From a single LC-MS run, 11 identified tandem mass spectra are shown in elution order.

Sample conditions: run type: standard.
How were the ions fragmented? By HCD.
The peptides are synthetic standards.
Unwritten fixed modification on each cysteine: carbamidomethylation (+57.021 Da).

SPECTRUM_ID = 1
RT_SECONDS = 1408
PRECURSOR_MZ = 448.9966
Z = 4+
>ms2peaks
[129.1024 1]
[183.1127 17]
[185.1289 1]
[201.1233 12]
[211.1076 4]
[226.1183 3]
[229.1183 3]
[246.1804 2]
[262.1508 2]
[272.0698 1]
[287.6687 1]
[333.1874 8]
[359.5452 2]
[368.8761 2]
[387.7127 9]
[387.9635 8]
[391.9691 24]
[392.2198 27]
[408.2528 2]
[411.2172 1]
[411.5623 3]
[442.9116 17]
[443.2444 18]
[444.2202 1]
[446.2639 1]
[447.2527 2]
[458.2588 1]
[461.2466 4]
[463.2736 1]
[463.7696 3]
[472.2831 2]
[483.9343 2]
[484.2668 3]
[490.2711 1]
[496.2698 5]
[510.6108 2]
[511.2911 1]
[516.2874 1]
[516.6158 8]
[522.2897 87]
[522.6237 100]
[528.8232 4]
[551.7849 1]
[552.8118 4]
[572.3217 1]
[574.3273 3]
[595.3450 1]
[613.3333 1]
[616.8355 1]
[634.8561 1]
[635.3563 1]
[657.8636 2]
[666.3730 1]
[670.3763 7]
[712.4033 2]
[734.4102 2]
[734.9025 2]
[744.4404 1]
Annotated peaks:
mz,ion
262.1508,y2
333.1874,y3
461.2466,y4
574.3273,y5
287.6687,y5++
744.4404,y7
634.8561,y12++
670.3763,y13++
447.2527,y13+++
734.4102,y14++
522.2897,y15+++
391.9691,y15++++
229.1183,b2
444.2202,y4-NH3
211.1076,b2-H2O
657.8636,b13-H2O++
201.1233,a2
392.2198,y15++++ iso1
522.6237,y15+++ iso1
635.3563,y12++ iso1
Interpretation: EVPQAASKTHGLLQASR, 0.99

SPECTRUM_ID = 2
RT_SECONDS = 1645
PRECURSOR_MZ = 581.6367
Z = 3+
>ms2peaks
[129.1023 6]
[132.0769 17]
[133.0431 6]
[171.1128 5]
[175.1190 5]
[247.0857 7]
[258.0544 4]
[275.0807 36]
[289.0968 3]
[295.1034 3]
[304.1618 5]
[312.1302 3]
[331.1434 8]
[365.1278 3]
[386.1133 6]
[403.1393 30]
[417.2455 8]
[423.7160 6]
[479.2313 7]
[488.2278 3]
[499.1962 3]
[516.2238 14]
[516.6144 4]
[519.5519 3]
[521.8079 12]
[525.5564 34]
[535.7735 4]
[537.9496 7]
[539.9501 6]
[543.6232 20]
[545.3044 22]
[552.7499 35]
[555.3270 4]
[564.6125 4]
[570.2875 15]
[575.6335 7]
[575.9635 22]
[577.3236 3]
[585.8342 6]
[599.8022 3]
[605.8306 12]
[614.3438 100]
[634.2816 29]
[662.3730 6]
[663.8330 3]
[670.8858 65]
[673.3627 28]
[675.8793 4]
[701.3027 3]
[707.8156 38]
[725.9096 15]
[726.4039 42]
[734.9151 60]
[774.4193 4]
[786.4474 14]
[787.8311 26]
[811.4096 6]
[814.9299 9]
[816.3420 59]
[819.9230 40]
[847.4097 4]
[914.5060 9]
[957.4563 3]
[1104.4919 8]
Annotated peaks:
mz,ion
175.1190,y1
304.1618,y2
417.2455,y3
545.3044,y4
673.3627,y5
786.4474,y6
914.5060,y7
521.8079,y8++
585.8342,y9++
614.3438,y10++
670.8858,y11++
734.9151,y12++
814.9299,y13++
543.6232,y13+++
275.0807,b2
403.1393,b3
516.2238,b4
701.3027,b6
957.4563,b8
479.2313,b8++
535.7735,b9++
599.8022,b10++
663.8330,b11++
577.3236,y9-NH3++
605.8306,y10-NH3++
662.3730,y11-NH3++
725.9096,y12-H2O++
726.4039,y12-NH3++
258.0544,b2-NH3
386.1133,b3-NH3
499.1962,b4-NH3
247.0857,a2
488.2278,a4
575.6335,p-H2O+++
575.9635,p-NH3+++
171.1128,int(IG)
289.0968,int(CQ)
133.0431,imm C(cam)
Interpretation: NCQIGQKQLQQIER, 0.99

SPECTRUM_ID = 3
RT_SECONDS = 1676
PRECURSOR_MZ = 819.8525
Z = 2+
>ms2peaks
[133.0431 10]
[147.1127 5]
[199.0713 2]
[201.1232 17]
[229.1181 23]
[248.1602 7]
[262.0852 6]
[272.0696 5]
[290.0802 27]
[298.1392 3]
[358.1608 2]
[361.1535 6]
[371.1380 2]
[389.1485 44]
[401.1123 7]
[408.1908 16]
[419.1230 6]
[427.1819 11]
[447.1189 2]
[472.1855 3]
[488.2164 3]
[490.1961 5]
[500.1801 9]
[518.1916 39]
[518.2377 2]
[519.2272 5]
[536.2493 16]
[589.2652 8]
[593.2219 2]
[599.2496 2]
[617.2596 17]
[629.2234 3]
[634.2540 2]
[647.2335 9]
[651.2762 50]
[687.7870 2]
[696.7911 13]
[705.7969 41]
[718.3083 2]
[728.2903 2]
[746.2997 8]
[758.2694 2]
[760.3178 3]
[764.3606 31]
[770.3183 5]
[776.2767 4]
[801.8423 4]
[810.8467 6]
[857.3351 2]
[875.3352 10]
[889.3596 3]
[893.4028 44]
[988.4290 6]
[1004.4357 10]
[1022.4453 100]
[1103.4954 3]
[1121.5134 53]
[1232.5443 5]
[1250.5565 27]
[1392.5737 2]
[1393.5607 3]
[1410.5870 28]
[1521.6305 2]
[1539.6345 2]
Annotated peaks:
mz,ion
147.1127,y1
248.1602,y2
408.1908,y3
536.2493,y4
651.2762,y5
764.3606,y6
893.4028,y7
1022.4453,y8
1121.5134,y9
1250.5565,y10
1410.5870,y11
705.7969,y11++
1539.6345,y12
770.3183,y12++
229.1181,b2
389.1485,b3
518.1916,b4
617.2596,b5
746.2997,b6
988.4290,b8
518.2377,y4-H2O
519.2272,y4-NH3
634.2540,y5-NH3
1004.4357,y8-H2O
1103.4954,y9-H2O
1232.5443,y10-H2O
1392.5737,y11-H2O
1393.5607,y11-NH3
696.7911,y11-H2O++
1521.6305,y12-H2O
371.1380,b3-H2O
500.1801,b4-H2O
599.2496,b5-H2O
728.2903,b6-H2O
857.3351,b7-H2O
201.1232,a2
361.1535,a3
490.1961,a4
589.2652,a5
718.3083,a6
810.8467,p-H2O++
262.0852,int(CT)
272.0696,int(EC-H2O)
290.0802,int(EC)
358.1608,int(EVE)
401.1123,int(ECE-H2O)
419.1230,int(ECE)
133.0431,imm C(cam)
Interpretation: VECEVEEIDQCTK, 0.99

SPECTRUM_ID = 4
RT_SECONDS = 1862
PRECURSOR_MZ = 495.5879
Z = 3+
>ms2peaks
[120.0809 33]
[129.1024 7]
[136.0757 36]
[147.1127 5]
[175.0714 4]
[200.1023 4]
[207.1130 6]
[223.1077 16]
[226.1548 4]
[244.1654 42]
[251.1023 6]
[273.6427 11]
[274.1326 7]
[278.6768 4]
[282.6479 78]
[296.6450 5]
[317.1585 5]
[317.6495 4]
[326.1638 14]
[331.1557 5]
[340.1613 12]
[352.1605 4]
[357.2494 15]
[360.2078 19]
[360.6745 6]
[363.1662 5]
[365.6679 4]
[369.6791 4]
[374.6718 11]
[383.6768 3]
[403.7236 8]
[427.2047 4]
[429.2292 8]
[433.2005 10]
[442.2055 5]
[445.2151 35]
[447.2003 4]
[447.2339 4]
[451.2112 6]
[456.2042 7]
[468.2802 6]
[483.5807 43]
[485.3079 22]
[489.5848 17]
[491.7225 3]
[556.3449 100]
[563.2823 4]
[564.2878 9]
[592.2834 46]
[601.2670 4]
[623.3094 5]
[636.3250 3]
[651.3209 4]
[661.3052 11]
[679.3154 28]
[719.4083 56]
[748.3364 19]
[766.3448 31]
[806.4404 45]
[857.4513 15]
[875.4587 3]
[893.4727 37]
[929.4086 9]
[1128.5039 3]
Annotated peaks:
mz,ion
147.1127,y1
244.1654,y2
357.2494,y3
485.3079,y4
556.3449,y5
278.6768,y5++
719.4083,y6
360.2078,y6++
806.4404,y7
403.7236,y7++
893.4727,y8
564.2878,y10++
445.2151,b4
592.2834,b5
296.6450,b5++
679.3154,b6
340.1613,b6++
766.3448,b7
383.6768,b7++
929.4086,b8
1128.5039,b10
129.1024,y1-H2O
226.1548,y2-H2O
468.2802,y4-NH3
875.4587,y8-H2O
427.2047,b4-H2O
661.3052,b6-H2O
331.1557,b6-H2O++
748.3364,b7-H2O
374.6718,b7-H2O++
456.2042,b8-H2O++
491.7225,b9-H2O++
651.3209,a6
489.5848,p-H2O+++
175.0714,int(SS)
200.1023,int(AQ)
223.1077,int(SY-CO)
251.1023,int(SY)
363.1662,int(YAQ)
120.0809,imm F
136.0757,imm Y
Interpretation: SRNSFSSYAQLPK, 0.99

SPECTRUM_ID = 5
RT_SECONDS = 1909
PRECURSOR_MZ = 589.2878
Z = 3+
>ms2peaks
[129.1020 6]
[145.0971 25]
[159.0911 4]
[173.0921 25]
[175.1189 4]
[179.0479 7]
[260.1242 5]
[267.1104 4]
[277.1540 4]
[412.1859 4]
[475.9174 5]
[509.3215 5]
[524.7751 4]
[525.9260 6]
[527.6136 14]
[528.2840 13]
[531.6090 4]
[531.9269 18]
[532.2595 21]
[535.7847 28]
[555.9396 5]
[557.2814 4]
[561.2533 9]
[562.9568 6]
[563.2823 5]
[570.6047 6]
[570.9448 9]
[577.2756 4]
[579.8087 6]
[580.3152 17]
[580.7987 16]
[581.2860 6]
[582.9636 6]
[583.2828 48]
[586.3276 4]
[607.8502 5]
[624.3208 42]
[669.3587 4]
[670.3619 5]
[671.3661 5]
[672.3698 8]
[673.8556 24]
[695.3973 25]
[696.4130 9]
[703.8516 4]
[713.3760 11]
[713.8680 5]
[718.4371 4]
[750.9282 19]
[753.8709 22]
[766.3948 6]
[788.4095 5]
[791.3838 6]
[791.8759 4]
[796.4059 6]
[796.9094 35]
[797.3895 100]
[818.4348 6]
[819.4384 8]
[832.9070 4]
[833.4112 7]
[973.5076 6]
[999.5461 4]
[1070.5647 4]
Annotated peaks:
mz,ion
175.1189,y1
624.3208,y10++
673.8556,y11++
753.8709,y12++
797.3895,y13++
531.9269,y13+++
832.9070,y14++
173.0921,b2
260.1242,b3
145.0971,a2
583.2828,p-H2O+++
532.2595,y13+++ iso1
833.4112,y14++ iso1
Interpretation: TASCVSLLCRPVCSR, 0.99

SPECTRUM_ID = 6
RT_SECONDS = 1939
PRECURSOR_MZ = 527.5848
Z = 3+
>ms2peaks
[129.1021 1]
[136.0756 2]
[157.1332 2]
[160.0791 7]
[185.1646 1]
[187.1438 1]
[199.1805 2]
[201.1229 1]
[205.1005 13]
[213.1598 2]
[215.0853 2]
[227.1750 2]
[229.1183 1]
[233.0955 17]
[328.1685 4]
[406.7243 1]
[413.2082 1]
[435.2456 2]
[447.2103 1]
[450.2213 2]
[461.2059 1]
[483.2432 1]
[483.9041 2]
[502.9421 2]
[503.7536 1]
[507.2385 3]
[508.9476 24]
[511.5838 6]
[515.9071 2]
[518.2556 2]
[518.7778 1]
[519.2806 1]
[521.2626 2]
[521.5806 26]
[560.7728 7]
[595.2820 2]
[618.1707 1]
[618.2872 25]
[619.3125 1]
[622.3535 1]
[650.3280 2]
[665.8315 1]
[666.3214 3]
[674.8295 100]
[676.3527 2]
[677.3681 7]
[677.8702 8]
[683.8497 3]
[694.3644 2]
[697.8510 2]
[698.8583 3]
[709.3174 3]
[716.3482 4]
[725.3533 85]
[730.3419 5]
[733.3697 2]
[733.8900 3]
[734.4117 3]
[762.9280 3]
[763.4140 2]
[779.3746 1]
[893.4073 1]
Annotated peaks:
mz,ion
650.3280,y5
779.3746,y6
893.4073,y7
447.2103,y7++
503.7536,y8++
560.7728,y9++
618.2872,y10++
674.8295,y11++
450.2213,y11+++
725.3533,y12++
483.9041,y12+++
233.0955,b2
461.2059,b4
129.1021,y1-H2O
666.3214,y11-NH3++
716.3482,y12-H2O++
215.0853,b2-H2O
328.1685,b3-H2O
205.1005,a2
521.5806,p-H2O+++
201.1229,int(ID-CO)
229.1183,int(ID)
Interpretation: MTIDNLNEMERSK, 0.99

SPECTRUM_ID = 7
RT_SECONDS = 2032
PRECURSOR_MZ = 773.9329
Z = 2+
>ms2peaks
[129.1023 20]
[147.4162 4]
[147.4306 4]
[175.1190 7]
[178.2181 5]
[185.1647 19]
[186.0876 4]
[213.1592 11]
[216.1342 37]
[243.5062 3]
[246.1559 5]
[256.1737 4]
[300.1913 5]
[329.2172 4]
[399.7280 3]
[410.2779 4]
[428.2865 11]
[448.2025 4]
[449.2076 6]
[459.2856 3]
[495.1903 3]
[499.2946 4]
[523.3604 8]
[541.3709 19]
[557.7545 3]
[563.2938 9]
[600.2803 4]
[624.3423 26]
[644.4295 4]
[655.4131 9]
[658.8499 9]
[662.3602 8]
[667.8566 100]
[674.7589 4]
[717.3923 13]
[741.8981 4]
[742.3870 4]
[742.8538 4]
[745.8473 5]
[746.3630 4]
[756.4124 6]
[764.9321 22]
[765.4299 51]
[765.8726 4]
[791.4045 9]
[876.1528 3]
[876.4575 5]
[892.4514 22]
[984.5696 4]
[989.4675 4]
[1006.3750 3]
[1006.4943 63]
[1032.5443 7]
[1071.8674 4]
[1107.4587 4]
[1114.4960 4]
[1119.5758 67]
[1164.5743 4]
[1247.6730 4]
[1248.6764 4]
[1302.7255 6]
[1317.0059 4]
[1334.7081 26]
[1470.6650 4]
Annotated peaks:
mz,ion
175.1190,y1
563.2938,y4
662.3602,y5
791.4045,y6
892.4514,y7
1006.4943,y8
1119.5758,y9
1247.6730,y10
624.3423,y10++
1334.7081,y11
667.8566,y11++
717.3923,y12++
213.1592,b2
300.1913,b3
428.2865,b4
541.3709,b5
655.4131,b6
984.5696,b9
989.4675,y8-NH3
658.8499,y11-H2O++
410.2779,b4-H2O
523.3604,b5-H2O
185.1647,a2
764.9321,p-H2O++
216.1342,int(SK)
329.2172,int(SKL)
1248.6764,y10 iso1
Interpretation: LVSKLNTEVTTWR, 0.99

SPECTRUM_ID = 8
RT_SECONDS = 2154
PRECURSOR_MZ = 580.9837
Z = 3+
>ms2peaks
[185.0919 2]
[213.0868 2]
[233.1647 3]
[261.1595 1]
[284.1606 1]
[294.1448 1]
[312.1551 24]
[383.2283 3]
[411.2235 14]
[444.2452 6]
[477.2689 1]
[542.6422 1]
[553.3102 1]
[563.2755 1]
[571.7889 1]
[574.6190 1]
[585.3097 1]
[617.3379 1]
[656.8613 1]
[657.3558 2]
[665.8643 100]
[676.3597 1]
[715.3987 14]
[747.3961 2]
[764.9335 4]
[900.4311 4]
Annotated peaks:
mz,ion
553.3102,y10++
617.3379,y11++
665.8643,y12++
715.3987,y13++
477.2689,y13+++
764.9335,y14++
542.6422,y15+++
213.0868,b2
312.1551,b3
411.2235,b4
656.8613,y12-H2O++
657.3558,y12-NH3++
294.1448,b3-H2O
185.0919,a2
284.1606,a3
383.2283,a4
Interpretation: DPVVPQGTAPLTFSRR, 0.90

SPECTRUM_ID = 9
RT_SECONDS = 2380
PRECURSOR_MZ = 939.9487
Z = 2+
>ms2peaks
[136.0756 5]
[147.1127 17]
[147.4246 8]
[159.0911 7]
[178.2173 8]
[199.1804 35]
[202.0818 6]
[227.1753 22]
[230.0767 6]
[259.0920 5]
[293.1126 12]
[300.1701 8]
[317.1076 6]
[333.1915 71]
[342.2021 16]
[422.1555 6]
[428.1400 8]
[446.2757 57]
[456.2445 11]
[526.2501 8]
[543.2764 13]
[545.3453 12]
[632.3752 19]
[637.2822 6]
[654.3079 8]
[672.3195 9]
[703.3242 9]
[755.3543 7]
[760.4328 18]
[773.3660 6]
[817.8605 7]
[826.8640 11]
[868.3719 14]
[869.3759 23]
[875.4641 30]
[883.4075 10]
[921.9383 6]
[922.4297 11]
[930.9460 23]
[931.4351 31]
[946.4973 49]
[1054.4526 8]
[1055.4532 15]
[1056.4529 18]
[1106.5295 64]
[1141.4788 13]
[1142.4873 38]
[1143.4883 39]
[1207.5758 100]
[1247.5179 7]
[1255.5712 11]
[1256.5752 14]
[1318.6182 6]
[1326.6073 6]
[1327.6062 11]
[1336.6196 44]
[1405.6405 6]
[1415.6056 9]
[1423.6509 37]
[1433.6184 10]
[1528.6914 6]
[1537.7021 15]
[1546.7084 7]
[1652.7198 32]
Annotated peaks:
mz,ion
147.1127,y1
333.1915,y2
446.2757,y3
545.3453,y4
632.3752,y5
760.4328,y6
875.4641,y7
946.4973,y8
1106.5295,y9
1207.5758,y10
1336.6196,y11
1423.6509,y12
1537.7021,y13
1652.7198,y14
826.8640,y14++
883.4075,y15++
227.1753,b2
342.2021,b3
456.2445,b4
543.2764,b5
672.3195,b6
773.3660,b7
1247.5179,b11
1433.6184,b13
1546.7084,b14
1318.6182,y11-H2O
1405.6405,y12-H2O
703.3242,y12-H2O++
817.8605,y14-H2O++
526.2501,b5-NH3
654.3079,b6-H2O
755.3543,b7-H2O
1415.6056,b13-H2O
1528.6914,b14-H2O
199.1804,a2
930.9460,p-H2O++
931.4351,p-NH3++
202.0818,int(NS)
230.0767,int(DN)
300.1701,int(IW)
317.1076,int(DNS)
159.0911,imm W
Interpretation: LLDNSETCADQSVIWK, 0.99

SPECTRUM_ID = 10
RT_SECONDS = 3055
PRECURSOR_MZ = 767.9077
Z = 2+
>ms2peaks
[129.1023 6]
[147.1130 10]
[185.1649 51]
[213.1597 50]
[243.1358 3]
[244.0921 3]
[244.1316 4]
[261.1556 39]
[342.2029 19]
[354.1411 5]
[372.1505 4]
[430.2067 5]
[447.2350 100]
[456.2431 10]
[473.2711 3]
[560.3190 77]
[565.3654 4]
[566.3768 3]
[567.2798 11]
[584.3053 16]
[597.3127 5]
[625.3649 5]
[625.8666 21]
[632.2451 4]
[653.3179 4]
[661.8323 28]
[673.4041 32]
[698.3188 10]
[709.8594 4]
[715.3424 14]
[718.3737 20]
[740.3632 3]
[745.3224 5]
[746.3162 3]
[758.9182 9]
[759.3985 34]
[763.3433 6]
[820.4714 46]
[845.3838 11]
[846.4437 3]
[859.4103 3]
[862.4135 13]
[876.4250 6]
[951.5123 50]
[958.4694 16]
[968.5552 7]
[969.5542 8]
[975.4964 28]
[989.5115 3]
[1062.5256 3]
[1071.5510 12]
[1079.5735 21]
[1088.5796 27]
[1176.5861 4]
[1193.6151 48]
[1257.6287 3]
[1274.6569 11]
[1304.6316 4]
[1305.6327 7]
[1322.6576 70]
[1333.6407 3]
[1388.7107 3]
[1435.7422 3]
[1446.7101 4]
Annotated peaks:
mz,ion
147.1130,y1
261.1556,y2
447.2350,y3
560.3190,y4
673.4041,y5
820.4714,y6
951.5123,y7
1079.5735,y8
1193.6151,y9
597.3127,y9++
1322.6576,y10
661.8323,y10++
1435.7422,y11
718.3737,y11++
213.1597,b2
342.2029,b3
456.2431,b4
584.3053,b5
715.3424,b6
862.4135,b7
975.4964,b8
1088.5796,b9
1274.6569,b10
1388.7107,b11
129.1023,y1-H2O
244.1316,y2-NH3
430.2067,y3-NH3
1176.5861,y9-NH3
1305.6327,y10-NH3
653.3179,y10-NH3++
709.8594,y11-NH3++
567.2798,b5-NH3
698.3188,b6-NH3
845.3838,b7-NH3
958.4694,b8-NH3
1071.5510,b9-NH3
1257.6287,b10-NH3
185.1649,a2
759.3985,p-NH3++
243.1358,int(LE)
244.0921,int(EN)
354.1411,int(ENQ-H2O)
372.1505,int(ENQ)
Interpretation: VLENQMFIIWNK, 0.99

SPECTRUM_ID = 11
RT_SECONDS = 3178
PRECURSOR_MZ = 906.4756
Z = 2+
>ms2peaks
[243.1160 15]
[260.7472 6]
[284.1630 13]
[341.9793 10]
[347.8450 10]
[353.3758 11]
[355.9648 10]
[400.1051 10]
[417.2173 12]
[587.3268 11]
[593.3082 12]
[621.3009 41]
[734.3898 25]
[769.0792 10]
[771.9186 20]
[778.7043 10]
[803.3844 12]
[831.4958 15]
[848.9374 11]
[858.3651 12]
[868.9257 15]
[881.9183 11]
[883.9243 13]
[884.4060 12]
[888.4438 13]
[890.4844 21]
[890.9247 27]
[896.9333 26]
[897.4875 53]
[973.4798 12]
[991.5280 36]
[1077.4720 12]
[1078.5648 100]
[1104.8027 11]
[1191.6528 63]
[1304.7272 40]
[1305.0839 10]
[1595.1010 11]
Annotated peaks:
mz,ion
890.4844,y8
991.5280,y9
1078.5648,y10
1191.6528,y11
1304.7272,y12
621.3009,b5
734.3898,b6
587.3268,y11-H2O++
593.3082,a5
Interpretation: FSCLLLSTSEIDLSVK, 0.90